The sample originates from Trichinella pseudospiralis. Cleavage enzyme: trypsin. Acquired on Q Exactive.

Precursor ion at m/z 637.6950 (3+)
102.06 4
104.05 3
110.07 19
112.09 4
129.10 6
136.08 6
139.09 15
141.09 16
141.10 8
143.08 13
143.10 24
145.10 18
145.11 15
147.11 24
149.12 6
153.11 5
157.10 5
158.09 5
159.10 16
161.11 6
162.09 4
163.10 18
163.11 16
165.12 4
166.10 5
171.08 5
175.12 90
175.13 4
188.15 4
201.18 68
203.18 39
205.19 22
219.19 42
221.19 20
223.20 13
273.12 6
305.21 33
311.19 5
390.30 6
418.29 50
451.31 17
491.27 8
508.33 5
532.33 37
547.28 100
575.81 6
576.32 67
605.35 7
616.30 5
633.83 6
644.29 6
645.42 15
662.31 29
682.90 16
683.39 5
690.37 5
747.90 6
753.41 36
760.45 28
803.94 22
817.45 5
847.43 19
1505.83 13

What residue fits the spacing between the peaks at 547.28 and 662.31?
The interval measures 115.03 and matches aspartate (D), residue mass 115.03.

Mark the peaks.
{"y1 +R": 175.12, "y5": 547.28, "y6 +D": 662.31, "y8 2+ +GK(+304.21)": 576.32, "y9 2+ +N(+0.98)": 633.83, "y10 2+ +L": 690.37, "b1 +(+304.21)-I": 418.29, "b2 +N": 532.33, "b3 +L": 645.42, "b4 +N(+0.98)": 760.45, "b7 2+ +GK(+304.21)D": 682.90, "y1-NH3": 158.09, "y2-NH3": 273.12, "y6-H2O": 644.29, "a1": 390.30, "internal N(+0.98)GK(+304.21)": 605.35, "imm R-NH3": 112.09, "tag ion": 305.21}

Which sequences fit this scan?
(+304.21)-INLN(+0.98)GK(+304.21)DGSIDR
Est. probability: 99%

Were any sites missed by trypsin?
Total missed: 1 (after K6).